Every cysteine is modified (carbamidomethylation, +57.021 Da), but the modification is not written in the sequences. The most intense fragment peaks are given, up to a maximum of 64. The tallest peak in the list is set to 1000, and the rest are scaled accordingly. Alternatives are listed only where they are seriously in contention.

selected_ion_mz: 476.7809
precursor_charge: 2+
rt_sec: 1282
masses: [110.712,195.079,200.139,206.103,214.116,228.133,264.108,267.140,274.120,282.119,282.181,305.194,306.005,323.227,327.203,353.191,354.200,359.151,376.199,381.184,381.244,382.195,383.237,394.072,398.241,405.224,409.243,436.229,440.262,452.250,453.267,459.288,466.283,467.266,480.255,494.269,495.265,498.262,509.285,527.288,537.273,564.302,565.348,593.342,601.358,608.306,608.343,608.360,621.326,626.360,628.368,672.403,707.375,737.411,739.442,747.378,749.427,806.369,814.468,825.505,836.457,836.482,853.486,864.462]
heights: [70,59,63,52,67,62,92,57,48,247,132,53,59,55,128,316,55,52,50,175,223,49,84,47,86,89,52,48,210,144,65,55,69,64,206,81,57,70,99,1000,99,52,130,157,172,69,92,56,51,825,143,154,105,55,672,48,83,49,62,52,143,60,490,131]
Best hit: VNLVSGHVK
Certainty: confident
Modified residues: none
Calculated monoisotopic mass: 951.5502 Da
Error: -3.1 ppm
Backbone bonds with an ion: 7 of 8
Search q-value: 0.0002
Source protein: DDB1- and CUL4-associated factor 7 (DCAF7, P61962)
Location: 159-167
Order not shown by the fragments: V8-K9
Peak identities: NL-CO internal 200.139 | b2+ 214.116 | NL internal 228.133 | SGH-H2O internal 264.108 | SGH internal 282.119 | b3+ 327.203 | b7++ 354.200 | VSGH internal 381.184 | y3+ 383.237 | b4-NH3+ 409.243 | y4+ 440.262 | y5-H2O+ 509.285 | y5+ 527.288 | y6-H2O+ 608.360 | y6+ 626.360 | b7+ 707.375 | y7+ 739.442 | y8-NH3+ 836.457 | y8+ 853.486

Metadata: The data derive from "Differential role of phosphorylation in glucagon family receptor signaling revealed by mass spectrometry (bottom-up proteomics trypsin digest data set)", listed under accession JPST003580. Species sampled: Homo sapiens. Experimental condition: strain: FreeStyle 293-F; material: cells; treatment: vehicle (DMSO); time: 10 min. Digest: trypsin.